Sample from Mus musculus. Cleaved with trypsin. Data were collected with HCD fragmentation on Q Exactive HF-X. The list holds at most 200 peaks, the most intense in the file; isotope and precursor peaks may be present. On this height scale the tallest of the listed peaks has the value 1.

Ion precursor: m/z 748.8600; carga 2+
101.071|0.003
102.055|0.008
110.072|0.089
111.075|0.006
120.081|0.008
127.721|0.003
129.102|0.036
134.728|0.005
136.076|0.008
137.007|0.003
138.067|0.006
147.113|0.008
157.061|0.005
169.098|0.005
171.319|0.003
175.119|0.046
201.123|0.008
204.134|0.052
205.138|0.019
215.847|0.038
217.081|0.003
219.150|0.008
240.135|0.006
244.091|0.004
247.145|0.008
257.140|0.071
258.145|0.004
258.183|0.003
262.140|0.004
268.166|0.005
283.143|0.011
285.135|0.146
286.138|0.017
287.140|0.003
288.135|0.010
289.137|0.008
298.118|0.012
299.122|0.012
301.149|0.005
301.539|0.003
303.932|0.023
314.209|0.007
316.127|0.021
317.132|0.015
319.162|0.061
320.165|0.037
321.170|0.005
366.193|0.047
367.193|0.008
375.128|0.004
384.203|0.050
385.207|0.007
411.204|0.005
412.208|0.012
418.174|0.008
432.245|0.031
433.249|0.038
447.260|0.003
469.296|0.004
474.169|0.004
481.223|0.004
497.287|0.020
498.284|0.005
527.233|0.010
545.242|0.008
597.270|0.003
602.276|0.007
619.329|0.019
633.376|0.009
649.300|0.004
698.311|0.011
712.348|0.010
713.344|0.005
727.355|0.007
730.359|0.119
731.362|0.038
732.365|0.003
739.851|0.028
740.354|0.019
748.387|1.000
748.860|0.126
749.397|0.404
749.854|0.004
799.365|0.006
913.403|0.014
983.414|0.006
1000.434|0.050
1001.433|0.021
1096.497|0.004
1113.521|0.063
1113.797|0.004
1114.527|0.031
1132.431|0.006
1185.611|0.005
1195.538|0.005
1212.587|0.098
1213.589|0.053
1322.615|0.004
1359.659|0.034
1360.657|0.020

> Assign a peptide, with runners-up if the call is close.
HFVISNTTGYSDR
Probability correct: 99%

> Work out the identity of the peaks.
b_2: 285.135
prec 2+: 748.860
y_11: 1212.587
imm H: 110.072
a_2: 257.140
y_10: 1113.521
y_11 M+1: 1213.589
y_9: 1000.434
b_3: 384.203
b_3-H2O: 366.193
y_1: 175.119
y_12: 1359.659
y_10 M+1: 1114.527
prec-H2O 2+: 739.851
y_9 M+1: 1001.433
y_12 M+1: 1360.657
b_4: 497.287
prec-H2O 2+ M+1: 740.354
b_2 M+1: 286.138
y_8: 913.403
y_6: 698.311
imm Y: 136.076
FV internal: 247.145
imm F: 120.081
b_3-H2O M+1: 367.193
IS internal: 201.123
FV-CO internal: 219.150
b_3 M+1: 385.207
y_7: 799.365
y_9-NH3: 983.414
imm H M+1: 111.075
y_10-NH3: 1096.497
a_4: 469.296
b_12: 1322.615
a_2 M+1: 258.145
FVIS internal: 447.260
b_2 M+2: 287.140
y_5: 597.270

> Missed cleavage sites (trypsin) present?
Zero.